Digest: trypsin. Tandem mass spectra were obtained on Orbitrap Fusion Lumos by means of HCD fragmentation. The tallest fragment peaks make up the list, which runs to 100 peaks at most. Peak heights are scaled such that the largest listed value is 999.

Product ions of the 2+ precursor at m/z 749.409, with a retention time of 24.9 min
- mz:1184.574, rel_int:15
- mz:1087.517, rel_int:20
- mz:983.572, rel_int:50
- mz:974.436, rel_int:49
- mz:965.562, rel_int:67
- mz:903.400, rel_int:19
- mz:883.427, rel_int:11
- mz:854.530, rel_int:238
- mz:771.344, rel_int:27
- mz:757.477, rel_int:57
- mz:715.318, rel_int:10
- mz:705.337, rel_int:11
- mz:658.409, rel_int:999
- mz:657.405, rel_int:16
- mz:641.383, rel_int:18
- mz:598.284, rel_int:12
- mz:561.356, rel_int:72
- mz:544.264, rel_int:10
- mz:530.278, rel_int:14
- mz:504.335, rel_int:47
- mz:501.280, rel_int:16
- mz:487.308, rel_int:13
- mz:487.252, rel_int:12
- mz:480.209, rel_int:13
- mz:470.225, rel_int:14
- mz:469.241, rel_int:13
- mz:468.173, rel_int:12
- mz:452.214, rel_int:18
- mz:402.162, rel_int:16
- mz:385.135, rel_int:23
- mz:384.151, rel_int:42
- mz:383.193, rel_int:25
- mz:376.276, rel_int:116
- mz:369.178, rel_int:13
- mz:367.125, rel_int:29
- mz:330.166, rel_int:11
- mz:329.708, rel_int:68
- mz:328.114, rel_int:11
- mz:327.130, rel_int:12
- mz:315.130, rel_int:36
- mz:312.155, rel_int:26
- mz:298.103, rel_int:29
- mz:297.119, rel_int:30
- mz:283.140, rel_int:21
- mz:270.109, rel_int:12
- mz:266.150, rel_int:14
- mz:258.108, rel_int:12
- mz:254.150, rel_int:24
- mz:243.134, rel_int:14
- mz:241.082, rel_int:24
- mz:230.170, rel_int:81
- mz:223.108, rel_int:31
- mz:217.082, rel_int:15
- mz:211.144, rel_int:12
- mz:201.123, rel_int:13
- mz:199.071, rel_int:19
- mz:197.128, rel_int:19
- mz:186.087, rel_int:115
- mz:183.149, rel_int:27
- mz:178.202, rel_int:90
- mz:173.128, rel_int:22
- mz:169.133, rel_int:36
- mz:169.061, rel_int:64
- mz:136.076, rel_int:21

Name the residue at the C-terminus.
Lysine, written K.

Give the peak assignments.
ion	m/z
b2-NH3	169.06
int(PV-CO)	169.13
int(SI-CO)	173.13
b2	186.09
int(PV)	197.13
int(ES-H2O)	199.07
int(SI)	201.12
int(ES)	217.08
intact tag	230.17
int(IE)	243.13
int(VPG)	254.15
int(QE)	258.11
int(PGQ)	283.14
b3-H2O	297.12
b3-NH3	298.10
int(ESI-H2O)	312.16
b3	315.13
int(ESI)	330.17
y1	376.28
b4-H2O	384.15
b4-NH3	385.14
b4	402.16
y2-NH3	487.31
y2	504.34
y3	561.36
y4-NH3	641.38
y4	658.41
y5	757.48
y6	854.53
y7-H2O	965.56
y7	983.57

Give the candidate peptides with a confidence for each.
GQESIEPVPGQK(tmt) (99%)